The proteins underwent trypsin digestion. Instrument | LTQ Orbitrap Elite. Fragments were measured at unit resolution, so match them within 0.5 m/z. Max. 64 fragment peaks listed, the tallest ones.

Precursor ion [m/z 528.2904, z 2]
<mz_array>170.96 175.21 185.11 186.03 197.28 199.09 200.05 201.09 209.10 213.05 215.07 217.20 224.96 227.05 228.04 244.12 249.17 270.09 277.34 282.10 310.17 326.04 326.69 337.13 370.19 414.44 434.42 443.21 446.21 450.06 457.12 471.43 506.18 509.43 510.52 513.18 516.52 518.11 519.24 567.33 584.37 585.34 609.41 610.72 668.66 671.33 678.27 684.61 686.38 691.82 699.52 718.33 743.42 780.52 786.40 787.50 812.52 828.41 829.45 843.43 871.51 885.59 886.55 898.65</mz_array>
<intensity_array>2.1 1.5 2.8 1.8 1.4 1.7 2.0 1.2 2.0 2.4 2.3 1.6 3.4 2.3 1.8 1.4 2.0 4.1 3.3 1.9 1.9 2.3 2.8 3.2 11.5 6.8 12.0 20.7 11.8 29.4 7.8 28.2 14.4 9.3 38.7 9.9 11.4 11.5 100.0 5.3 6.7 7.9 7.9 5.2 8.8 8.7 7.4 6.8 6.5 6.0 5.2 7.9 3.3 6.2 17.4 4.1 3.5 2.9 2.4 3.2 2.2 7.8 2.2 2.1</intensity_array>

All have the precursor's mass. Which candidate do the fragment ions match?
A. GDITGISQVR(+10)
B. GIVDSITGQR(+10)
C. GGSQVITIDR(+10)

GIVDSITGQR(+10), choice B. Ion types: b and y; matched: 2 for A, 14 for B and 3 for C.

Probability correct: 99%
Fragment matches: 185.11 -> y1; 270.09 -> b3; 370.19 -> y3; 434.42 -> y8-H2O²⁺; 443.21 -> y8²⁺; 471.43 -> y4; 519.24 -> p-H2O²⁺; 584.37 -> y5; 585.34 -> b6; 671.33 -> y6; 686.38 -> b7; 743.42 -> b8; 786.40 -> y7; 787.50 -> y7+i; 843.43 -> a9; 871.51 -> b9; 885.59 -> y8; 886.55 -> y8+i